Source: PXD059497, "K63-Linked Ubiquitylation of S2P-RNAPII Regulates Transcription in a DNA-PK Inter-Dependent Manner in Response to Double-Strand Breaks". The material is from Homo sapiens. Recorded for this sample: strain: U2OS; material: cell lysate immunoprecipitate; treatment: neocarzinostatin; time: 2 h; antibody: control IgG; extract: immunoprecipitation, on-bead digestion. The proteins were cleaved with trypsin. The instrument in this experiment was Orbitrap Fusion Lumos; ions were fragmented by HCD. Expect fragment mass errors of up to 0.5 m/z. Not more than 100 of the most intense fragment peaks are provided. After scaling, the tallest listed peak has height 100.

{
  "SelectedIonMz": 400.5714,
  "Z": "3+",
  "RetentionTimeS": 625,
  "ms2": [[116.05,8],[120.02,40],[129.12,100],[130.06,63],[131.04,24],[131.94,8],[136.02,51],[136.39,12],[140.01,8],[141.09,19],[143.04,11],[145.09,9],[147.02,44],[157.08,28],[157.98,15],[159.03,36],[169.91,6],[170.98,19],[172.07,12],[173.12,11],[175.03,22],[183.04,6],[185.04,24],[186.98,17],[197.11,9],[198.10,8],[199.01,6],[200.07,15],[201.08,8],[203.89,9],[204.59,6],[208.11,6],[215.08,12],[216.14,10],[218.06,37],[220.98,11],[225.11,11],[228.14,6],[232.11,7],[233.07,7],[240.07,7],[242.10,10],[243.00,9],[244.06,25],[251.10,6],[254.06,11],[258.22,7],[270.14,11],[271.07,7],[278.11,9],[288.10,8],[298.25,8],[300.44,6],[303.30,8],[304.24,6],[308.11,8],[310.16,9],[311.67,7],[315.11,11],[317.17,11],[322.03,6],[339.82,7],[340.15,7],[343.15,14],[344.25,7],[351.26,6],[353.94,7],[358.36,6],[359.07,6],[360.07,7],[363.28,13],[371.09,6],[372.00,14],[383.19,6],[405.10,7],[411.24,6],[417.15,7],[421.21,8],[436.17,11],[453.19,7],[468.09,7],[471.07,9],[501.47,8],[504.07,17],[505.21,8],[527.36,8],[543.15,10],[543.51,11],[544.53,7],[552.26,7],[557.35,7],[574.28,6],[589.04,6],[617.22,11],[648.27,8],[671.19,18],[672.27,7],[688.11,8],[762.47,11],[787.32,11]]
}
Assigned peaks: 129.12 y1-H2O, 147.02 y1, 200.07 b2, 527.36 b10^2
Peptide: AQAQSILEVLK 90%
PTMs: none | Formula: C53H94N14O17 | Monoisotopic mass: 1198.6921 Da | Precursor error: +0.2 ppm | Intensity explained: 13% | Cleavages seen: 2 of 10 | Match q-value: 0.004 | Protein: Zinc finger ZZ-type and EF-hand domain-containing protein 1 (ZZEF1, O43149) | Residues: 1583-1593 | Taxon: Homo sapiens | Residues whose order the peaks leave open: A1-Q2, A3-L10